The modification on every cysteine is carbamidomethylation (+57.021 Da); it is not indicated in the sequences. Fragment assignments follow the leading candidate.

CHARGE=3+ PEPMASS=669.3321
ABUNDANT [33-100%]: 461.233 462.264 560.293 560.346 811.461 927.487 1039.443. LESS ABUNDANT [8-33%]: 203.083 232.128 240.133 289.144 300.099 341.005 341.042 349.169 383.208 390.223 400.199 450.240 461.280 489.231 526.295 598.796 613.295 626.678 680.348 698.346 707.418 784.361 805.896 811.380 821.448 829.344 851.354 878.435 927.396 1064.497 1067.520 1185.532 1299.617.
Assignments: {"390.223": "y4", "461.233": "y5 +A", "560.293": "y6 +V", "821.448": "y8 +NF", "878.435": "y9 +G", "526.295": "b5", "698.346": "b7 +TA", "811.461": "b8 +L", "1185.532": "b12", "1299.617": "b13 +N", "680.348": "b7-H2O"}
Proposed peptides:
- IFHAGTALDSDGNFVATGGR (prob. 90%)
Modified residues: none | Molecular formula: C87H132N26O29 | Monoisotopic mass: 2004.9654 Da | Share of listed intensity explained: 36%

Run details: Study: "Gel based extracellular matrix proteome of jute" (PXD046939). The material is from Corchorus olitorius. Conditions of this sample: strain: O-4; material: seedling. The protein sample was treated with trypsin for digestion. Analysis was carried out on TripleTOF 6600.